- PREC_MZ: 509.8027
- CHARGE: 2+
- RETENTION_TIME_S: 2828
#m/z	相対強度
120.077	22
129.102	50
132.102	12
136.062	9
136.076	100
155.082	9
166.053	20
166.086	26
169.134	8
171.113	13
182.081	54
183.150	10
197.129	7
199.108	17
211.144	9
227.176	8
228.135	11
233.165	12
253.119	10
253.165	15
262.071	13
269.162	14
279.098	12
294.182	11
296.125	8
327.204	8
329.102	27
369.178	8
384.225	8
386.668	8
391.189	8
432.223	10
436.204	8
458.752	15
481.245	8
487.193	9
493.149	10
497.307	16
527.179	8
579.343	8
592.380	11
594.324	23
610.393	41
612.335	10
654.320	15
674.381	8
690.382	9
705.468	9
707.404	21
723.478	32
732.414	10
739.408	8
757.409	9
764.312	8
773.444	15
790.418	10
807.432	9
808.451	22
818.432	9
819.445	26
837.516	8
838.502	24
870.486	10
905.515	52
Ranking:
- GPTKILLNY	99%
Mods: none; Elemental formula: C48H79N11O13; Monoisotopic mass: 1017.5859 Da; Mass error: +4.9 ppm; Explained intensity: 32%; Source protein: Procollagen-lysine,2-oxoglutarate 5-dioxygenase 2 (PLOD2, O00469); Protein positions: 256-264; Species: Homo sapiens; Measured neutral mass: 1017.591 Da; Residues the ladder does not order: G1-P2, T3-K4
Identified fragments: {"182.081": "y1", "296.125": "y2", "155.082": "b2", "384.225": "b4", "497.307": "b5", "610.393": "b6", "723.478": "b7", "837.516": "b8", "279.098": "y2-NH3", "592.380": "b6-H2O", "705.468": "b7-H2O", "228.135": "a3", "327.204": "internal PTK", "136.076": "imm(Y)"}

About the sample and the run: The biological material was derived from Homo sapiens. Conditions of this sample: strain: C1R.B*35:01; material: B-lymphoblastoid cells; genotype: transfected with HLA-B*35:01; treatment: uninfected; extract: HLA class I peptides immunopurified with W6/32 antibody; fraction: pool 1. The experiment did not involve protease digestion of the sample. The spectra were recorded on Q Exactive.